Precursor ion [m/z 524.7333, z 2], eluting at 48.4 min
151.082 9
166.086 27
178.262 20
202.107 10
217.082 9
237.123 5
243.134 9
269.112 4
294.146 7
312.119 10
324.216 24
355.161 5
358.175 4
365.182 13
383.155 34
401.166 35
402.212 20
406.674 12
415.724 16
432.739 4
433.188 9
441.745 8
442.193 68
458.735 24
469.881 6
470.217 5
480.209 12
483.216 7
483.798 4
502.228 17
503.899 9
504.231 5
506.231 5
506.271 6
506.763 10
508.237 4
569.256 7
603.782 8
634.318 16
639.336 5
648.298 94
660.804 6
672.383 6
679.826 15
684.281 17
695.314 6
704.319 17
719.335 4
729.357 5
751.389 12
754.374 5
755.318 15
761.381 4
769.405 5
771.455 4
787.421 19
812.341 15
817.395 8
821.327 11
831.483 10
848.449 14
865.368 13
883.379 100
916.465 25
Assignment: EEAAPADAGAF - 99%
PTMs: none
Formula: C45H65N11O18
Theoretical neutral mass: 1047.4509 Da
Matched intensity: 45%
Cleavages seen: 7 of 10
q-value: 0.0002
Source protein: cAMP-dependent protein kinase type II-beta regulatory subunit (PRKAR2B, P31323)
Protein positions: 91-101
Neutral mass: 1047.452 Da
Stretches of unproven order: E1-A3, P5-A6
Annotated peaks:
| m/z | ion |
|---|---|
| 166.09 | y1 |
| 237.12 | y2 |
| 294.15 | y3 |
| 312.12 | b3-H2O |
| 355.16 | APAD internal |
| 365.18 | y4 |
| 383.16 | b4-H2O |
| 401.17 | b4 |
| 480.21 | y5 |
| 483.22 | PADAGA internal |
| 569.26 | b6 |
| 648.30 | y7 |
| 684.28 | b7 |
| 719.34 | y8 |
| 755.32 | b8 |
| 812.34 | b9 |
| 865.37 | b10-H2O |
| 883.38 | b10 |

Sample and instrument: The sample material stems from Homo sapiens. The sample: material: brain tumor tissue; clinical group: medulloblastoma; extract: HLA class I immunoprecipitation (W6/32). Enzyme: none (no digestion step). The instrument was Orbitrap Fusion Lumos, and the fragmentation method was CID.